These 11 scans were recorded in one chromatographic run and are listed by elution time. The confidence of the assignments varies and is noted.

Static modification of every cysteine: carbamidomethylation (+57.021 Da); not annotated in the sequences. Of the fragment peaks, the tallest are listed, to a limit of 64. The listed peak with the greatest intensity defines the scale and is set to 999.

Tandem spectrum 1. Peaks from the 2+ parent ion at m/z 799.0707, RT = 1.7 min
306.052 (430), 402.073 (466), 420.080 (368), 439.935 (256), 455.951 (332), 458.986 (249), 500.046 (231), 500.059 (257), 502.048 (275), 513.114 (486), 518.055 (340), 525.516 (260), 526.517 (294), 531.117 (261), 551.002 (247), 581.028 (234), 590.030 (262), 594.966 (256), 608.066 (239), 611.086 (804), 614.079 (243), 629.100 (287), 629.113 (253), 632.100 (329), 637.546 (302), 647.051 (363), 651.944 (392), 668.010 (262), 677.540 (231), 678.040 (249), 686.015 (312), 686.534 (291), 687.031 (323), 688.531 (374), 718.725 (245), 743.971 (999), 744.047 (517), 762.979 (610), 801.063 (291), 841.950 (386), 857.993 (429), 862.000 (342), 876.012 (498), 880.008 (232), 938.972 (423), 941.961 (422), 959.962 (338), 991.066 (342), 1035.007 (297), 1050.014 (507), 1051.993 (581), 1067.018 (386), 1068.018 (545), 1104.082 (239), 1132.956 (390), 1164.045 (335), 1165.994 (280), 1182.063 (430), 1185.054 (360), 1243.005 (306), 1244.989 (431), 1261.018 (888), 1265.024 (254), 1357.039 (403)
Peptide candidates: none found

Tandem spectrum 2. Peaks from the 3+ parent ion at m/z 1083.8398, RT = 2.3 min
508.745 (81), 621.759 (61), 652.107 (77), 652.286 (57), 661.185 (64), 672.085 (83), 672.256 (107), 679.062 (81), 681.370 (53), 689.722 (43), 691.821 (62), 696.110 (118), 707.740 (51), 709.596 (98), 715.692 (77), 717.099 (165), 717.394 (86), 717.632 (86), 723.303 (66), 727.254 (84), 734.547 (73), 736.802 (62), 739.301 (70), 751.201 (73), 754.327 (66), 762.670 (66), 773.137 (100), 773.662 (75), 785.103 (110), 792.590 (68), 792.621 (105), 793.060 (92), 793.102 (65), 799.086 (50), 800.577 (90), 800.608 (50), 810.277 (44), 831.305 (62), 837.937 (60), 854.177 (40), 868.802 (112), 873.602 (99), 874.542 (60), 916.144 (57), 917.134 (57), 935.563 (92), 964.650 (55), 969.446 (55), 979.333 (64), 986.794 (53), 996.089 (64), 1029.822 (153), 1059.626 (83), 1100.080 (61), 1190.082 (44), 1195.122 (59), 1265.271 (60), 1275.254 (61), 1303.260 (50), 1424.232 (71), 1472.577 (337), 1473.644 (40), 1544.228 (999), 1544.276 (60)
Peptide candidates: no reliable match

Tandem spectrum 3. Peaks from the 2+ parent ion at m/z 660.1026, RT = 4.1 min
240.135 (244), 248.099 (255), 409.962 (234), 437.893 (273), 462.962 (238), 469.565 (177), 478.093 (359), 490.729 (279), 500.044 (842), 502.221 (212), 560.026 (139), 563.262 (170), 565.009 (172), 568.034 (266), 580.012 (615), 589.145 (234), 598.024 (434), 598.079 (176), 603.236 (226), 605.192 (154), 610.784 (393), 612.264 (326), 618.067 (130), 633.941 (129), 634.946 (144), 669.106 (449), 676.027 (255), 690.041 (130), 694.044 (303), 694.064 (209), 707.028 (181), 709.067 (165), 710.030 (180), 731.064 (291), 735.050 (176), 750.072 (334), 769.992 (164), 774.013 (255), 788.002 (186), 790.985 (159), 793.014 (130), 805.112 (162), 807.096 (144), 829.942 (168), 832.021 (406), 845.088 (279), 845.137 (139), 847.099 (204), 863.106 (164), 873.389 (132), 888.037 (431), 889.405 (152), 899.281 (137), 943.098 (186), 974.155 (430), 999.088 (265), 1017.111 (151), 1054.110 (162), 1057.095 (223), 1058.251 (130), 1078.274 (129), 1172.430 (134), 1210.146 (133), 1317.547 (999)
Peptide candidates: unassigned

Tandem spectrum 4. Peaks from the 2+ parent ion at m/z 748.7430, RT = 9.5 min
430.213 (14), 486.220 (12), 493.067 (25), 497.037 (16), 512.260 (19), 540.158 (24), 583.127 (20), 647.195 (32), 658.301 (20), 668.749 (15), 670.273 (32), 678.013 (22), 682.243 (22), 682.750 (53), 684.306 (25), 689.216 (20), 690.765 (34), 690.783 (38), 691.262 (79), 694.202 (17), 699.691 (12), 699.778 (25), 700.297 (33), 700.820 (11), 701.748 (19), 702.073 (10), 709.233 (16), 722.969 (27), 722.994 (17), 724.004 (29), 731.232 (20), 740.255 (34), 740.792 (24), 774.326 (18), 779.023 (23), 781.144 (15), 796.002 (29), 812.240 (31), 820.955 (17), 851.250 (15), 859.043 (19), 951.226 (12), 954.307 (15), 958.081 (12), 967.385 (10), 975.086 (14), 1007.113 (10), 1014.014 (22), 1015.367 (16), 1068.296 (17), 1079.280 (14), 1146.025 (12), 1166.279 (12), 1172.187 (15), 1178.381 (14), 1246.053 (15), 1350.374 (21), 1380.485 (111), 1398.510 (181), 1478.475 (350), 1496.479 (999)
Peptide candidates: no peptide assigned

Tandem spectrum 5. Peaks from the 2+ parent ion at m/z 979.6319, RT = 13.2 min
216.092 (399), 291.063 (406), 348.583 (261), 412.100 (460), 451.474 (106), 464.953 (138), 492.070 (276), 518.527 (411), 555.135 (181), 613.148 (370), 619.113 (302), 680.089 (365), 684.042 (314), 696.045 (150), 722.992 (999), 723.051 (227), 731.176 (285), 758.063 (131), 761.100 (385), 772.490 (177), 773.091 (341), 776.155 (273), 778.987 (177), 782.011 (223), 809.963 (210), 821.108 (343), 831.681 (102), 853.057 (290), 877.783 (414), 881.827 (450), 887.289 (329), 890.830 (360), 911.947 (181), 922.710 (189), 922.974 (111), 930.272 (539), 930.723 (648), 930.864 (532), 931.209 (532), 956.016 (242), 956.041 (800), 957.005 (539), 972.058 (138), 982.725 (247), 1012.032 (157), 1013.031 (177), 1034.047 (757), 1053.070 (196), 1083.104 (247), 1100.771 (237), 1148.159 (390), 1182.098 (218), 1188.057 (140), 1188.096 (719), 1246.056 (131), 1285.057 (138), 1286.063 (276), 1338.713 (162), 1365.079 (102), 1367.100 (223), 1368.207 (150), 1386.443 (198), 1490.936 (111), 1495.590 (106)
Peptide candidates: none found

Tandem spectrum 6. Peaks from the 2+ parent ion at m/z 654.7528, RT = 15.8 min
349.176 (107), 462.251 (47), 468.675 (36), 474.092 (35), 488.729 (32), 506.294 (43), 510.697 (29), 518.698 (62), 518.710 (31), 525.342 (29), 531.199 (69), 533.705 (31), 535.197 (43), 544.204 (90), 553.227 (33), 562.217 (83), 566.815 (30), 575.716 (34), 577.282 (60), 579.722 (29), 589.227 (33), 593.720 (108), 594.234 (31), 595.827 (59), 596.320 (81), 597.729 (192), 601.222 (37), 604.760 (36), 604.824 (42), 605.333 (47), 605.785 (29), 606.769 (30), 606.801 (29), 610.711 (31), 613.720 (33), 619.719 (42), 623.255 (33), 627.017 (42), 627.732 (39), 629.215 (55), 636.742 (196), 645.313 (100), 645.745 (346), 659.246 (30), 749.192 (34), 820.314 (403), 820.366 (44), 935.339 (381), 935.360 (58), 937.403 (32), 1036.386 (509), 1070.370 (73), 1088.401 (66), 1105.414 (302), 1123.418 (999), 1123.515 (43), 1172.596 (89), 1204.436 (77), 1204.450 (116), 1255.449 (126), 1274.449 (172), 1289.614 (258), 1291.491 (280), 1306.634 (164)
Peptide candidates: no confident match

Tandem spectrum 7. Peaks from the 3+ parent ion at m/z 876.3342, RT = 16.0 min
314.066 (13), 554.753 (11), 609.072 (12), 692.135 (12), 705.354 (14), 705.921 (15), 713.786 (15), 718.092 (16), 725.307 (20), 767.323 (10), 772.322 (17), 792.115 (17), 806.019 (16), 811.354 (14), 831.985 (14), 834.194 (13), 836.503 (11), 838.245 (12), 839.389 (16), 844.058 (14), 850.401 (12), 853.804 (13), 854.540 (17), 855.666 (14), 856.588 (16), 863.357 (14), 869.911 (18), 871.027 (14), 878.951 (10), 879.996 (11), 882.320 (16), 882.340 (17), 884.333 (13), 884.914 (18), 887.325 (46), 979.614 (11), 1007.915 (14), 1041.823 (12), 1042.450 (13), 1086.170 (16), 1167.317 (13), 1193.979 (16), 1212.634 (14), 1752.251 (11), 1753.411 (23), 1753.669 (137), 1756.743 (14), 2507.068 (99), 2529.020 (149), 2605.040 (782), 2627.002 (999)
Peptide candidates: no peptide assigned

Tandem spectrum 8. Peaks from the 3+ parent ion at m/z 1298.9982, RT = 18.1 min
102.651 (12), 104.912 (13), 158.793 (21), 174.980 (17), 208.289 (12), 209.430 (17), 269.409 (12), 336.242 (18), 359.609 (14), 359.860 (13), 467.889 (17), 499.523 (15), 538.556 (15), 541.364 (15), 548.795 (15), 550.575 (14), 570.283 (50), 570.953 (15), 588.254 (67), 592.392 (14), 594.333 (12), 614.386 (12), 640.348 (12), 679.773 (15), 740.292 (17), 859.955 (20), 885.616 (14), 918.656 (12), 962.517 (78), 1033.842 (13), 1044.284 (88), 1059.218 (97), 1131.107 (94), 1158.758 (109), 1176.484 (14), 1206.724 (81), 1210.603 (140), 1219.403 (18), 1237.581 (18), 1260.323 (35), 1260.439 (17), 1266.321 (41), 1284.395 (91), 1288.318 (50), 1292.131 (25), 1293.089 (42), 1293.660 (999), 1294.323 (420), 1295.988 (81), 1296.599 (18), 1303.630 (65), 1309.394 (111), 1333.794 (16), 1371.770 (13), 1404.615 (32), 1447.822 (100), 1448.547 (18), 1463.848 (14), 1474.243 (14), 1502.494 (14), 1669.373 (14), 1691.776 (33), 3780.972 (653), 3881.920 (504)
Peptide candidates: no confident match

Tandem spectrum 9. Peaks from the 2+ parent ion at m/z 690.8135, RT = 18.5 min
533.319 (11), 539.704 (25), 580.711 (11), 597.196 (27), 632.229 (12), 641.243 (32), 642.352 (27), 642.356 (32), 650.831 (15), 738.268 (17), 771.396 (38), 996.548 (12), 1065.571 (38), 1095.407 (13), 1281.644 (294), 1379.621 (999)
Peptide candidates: unidentified

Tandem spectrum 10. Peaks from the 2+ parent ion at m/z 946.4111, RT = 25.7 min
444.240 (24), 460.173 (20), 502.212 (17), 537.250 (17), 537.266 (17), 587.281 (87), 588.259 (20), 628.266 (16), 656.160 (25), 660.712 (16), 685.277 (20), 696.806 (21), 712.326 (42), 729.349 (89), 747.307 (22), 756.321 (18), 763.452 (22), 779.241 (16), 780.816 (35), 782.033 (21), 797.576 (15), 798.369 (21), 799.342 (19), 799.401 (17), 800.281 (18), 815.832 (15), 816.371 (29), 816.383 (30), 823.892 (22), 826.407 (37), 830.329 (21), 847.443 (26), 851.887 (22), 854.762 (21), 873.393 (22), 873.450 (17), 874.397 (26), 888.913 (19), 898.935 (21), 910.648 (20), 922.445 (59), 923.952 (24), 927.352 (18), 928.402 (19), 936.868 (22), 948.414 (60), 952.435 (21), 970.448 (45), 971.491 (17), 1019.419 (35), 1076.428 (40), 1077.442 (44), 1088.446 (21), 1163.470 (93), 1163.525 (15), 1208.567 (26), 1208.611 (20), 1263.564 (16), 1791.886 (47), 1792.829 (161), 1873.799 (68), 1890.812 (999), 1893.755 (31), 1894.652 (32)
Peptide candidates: {"DSQGLLDSSLM[Oxidation]AS[Phospho]GTASR": "25%", "DSQGLLDSSLM[Oxidation]ASGTAS[Phospho]R": "15%", "DSQGLLDSSLM[Oxidation]ASGT[Phospho]ASR": "10%"}
The site of the modification is ambiguous.
Peak assignments (top candidate): y11 (1163.47), b7 (729.35), b7-17 (712.33), y10 (1076.43), b8 (816.37), b8-18 (798.37), y17^2 (888.91), b8-17 (799.34), b11 (1163.53)

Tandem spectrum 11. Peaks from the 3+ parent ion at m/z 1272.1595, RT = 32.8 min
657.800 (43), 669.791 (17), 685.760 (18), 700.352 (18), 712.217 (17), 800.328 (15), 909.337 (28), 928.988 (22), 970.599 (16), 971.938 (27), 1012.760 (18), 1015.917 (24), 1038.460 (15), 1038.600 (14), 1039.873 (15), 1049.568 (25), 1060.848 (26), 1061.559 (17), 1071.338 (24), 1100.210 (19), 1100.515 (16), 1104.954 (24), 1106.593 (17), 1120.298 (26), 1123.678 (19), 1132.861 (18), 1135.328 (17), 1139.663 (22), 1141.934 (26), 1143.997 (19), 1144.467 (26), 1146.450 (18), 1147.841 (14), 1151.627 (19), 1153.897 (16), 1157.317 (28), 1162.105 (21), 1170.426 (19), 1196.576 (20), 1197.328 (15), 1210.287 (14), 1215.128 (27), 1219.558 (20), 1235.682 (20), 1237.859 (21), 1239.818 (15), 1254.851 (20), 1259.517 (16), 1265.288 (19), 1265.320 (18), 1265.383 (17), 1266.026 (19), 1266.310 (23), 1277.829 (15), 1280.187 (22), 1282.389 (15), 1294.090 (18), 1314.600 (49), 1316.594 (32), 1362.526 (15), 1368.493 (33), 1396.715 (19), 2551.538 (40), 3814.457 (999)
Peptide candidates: unassigned

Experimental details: The sample is from Homo sapiens. The digestion used trypsin.